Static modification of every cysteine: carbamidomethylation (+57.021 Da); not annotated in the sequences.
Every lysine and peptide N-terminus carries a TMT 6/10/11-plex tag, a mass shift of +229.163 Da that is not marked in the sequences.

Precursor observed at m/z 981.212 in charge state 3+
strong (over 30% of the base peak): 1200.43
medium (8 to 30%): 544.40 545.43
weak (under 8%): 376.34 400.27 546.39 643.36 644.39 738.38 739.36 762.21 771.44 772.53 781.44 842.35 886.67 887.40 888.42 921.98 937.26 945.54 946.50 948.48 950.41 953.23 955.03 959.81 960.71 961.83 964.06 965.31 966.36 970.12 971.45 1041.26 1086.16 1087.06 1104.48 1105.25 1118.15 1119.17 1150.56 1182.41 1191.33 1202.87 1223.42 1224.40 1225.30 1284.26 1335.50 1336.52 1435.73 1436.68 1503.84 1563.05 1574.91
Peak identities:
544.40 y_3
545.43 y_3 13C
1086.16 b_20 2+
643.36 y_4
376.34 y_1
771.44 y_5
644.39 y_4 13C
Candidate sequences:
#1 M(+15.99)QGSITTPGSIALAQAQAQAQVPAK 0.90
Calculated mass: 2940.6108 Da
Share of listed intensity explained: 20%
Cleavages seen: 4 of 24
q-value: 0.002
From protein: CCR4-NOT transcription complex subunit 1 (CNOT1, A5YKK6)
Protein's organism: Homo sapiens
Order not fixed by the main ion series: M1-A20, P23-A24

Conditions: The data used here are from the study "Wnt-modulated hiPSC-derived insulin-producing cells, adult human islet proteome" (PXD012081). The material is from Homo sapiens. Sample details: run type: fraction series; material: hiPSC-derived pancreatic endocrine cells and adult pancreatic islets (mixed in TMT pool); extract: basic pH reversed-phase peptide fraction. Protease for the digest: trypsin. Which instrument and fragmentation? Orbitrap Fusion and CID. Fragment m/z values are accurate only to about 0.5.